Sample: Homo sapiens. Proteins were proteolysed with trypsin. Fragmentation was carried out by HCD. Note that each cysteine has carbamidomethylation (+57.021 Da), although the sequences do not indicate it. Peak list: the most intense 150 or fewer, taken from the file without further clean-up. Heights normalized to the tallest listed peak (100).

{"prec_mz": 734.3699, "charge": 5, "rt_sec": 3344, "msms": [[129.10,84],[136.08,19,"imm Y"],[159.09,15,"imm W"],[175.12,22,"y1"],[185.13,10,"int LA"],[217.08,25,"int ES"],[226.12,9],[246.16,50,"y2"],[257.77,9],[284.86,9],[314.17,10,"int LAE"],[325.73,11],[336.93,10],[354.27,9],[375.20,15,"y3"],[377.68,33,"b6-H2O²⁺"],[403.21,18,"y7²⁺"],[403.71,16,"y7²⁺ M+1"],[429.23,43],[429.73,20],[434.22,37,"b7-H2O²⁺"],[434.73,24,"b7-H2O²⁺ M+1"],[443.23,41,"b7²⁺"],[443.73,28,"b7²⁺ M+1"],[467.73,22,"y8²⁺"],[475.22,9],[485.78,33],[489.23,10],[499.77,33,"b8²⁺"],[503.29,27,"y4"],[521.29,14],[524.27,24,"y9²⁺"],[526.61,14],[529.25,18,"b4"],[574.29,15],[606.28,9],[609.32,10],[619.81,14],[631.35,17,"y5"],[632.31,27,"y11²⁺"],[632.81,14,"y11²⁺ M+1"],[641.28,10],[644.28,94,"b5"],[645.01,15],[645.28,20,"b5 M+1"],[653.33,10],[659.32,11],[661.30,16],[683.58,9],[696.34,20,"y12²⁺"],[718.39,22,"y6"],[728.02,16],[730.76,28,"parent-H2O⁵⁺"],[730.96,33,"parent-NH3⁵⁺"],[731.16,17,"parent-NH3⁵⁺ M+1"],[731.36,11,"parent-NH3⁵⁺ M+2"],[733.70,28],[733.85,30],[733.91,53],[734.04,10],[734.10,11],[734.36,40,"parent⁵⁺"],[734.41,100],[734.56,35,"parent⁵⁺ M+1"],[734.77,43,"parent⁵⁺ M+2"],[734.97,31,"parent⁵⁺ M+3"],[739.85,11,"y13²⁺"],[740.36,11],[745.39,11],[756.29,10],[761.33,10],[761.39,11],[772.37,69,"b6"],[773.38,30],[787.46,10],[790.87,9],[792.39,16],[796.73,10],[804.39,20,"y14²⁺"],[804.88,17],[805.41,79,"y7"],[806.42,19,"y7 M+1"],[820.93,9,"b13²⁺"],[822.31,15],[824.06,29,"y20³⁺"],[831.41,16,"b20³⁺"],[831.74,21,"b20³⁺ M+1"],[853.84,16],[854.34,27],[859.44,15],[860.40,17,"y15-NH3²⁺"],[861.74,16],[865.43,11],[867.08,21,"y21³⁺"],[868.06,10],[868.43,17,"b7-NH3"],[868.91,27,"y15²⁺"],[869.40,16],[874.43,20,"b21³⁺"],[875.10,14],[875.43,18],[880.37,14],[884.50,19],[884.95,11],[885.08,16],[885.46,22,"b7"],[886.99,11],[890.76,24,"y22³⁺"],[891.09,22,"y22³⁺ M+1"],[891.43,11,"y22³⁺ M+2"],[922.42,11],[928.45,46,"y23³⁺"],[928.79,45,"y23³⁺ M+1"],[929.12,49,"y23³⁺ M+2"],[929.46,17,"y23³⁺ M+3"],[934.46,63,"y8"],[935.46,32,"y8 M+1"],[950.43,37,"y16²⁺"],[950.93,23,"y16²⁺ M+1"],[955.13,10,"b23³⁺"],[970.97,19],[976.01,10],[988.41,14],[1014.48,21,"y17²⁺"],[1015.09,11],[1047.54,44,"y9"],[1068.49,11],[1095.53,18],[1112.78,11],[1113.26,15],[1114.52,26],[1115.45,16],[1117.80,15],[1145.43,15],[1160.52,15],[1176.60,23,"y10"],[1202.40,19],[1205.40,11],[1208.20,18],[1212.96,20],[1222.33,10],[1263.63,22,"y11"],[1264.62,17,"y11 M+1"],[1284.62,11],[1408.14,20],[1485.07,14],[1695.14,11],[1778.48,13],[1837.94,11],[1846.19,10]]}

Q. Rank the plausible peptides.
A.
* (pyro)-QRNFDKILAEWKQKYEESQSELESSQKEAR - 0.99

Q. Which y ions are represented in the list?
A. y1, y2, y3, y4, y5, y6, y7, y8, y9, y10, y11, y12, y13, y14, y15, y16, y17, y20, y21, y22 and y23.

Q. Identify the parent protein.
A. Myosin-6 (MYH6, P13533), residues 1448 to 1477 (other genes whose proteins hold it: 1).

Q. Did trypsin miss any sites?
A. After R2, K6, K12, K14 and K27; 5 in total.

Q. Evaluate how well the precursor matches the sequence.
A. m/z (calc) = 734.3656; error = +5.9 ppm.